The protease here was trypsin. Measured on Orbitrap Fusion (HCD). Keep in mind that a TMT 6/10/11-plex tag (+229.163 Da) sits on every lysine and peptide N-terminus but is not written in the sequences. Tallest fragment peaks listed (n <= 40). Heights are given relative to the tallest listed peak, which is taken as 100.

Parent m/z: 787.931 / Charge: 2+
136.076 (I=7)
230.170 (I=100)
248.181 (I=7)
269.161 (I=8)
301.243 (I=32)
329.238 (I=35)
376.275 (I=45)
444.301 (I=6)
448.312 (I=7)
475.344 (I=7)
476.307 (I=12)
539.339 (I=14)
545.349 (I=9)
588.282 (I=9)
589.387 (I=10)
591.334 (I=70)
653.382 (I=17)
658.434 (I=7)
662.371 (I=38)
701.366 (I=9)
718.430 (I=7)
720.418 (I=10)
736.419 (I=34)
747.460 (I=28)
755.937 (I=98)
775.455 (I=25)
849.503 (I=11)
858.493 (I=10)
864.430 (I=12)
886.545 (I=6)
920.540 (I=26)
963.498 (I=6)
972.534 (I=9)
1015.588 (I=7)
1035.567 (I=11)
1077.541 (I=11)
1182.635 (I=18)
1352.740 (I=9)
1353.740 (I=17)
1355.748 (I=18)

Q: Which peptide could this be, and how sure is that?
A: VFDAIM[+15.9949]NYK
How sure: 0.90

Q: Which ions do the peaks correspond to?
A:
ion	m/z
whole tag	230.170
precursor-CH4SO(2+)	755.937
b3	591.334
y1	376.275
b4	662.371
b1	329.238
y4-CH4SO	736.419
a1	301.243
a5	747.460
y6-CH4SO	920.540
b5	775.455
y8-CH4SO	1182.635
y3	653.382
y2	539.339
b2	476.307
y7-CH4SO	1035.567
y5-CH4SO	849.503
b6-CH4SO	858.493
b7-CH4SO	972.534
a2	448.312
immonium Y	136.076

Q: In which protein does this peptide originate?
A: Eukaryotic translation elongation factor 2 (eEF2, P13060), residues 286 to 294.

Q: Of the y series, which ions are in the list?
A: y1, y2 and y3.

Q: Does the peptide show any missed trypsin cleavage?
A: The peptide contains none.